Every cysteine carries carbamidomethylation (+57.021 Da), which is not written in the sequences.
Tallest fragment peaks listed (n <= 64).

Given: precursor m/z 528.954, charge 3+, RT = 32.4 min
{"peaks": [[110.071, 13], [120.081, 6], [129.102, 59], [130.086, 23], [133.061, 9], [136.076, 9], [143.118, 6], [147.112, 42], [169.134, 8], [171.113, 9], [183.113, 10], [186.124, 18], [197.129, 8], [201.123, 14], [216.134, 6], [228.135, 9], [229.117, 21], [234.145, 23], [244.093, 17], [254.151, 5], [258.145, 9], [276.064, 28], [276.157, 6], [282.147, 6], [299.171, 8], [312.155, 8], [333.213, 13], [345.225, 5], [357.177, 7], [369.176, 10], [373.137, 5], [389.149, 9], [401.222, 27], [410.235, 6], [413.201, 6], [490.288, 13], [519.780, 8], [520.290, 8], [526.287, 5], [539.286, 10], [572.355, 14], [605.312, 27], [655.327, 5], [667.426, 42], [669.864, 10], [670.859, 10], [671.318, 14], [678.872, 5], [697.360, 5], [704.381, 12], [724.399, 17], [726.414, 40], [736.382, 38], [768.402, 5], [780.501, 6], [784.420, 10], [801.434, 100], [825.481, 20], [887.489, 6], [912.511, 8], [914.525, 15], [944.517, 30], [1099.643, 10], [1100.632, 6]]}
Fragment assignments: [(147.112, "y1 +K"), (276.157, "y2 +E"), (490.288, "y4 +TL"), (605.312, "y5 +D"), (704.381, "y6 +V"), (801.434, "y7 +P"), (401.222, "y7^2"), (914.525, "y8 +I"), (1099.643, "y10 +GK"), (678.872, "y12^2 +QE"), (736.382, "y13^2 +D"), (229.117, "b2 +ID"), (357.177, "b3 +Q"), (784.420, "b7"), (129.102, "y1-H2O"), (130.086, "y1-NH3"), (258.145, "y2-H2O"), (669.864, "y12-H2O^2"), (539.286, "b10-H2O^2"), (201.123, "a2"), (169.134, "int PV-CO"), (186.124, "int GK"), (197.129, "int PV"), (244.093, "int DQ"), (312.155, "int PVD"), (373.137, "int DQE"), (413.201, "int PVDT"), (526.287, "int PVDTL"), (655.327, "int PVDTLE")]
First choice: IDQEGKIPVDTLEK
How sure: 0.99
Runners-up: n/a
Theoretical neutral mass: 1583.8407 Da | From protein: Complex I assembly factor ACAD9, mitochondrial (Acad9, Q8JZN5) | Species: Mus musculus | Neutral mass: 1583.840 Da | Residues whose order the peaks leave open: G5-K6, T11-L12

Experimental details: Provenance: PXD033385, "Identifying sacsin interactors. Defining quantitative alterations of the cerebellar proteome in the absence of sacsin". The study covers Homo sapiens and Mus musculus. The sample was digested using trypsin. Peptide fragmentation: HCD.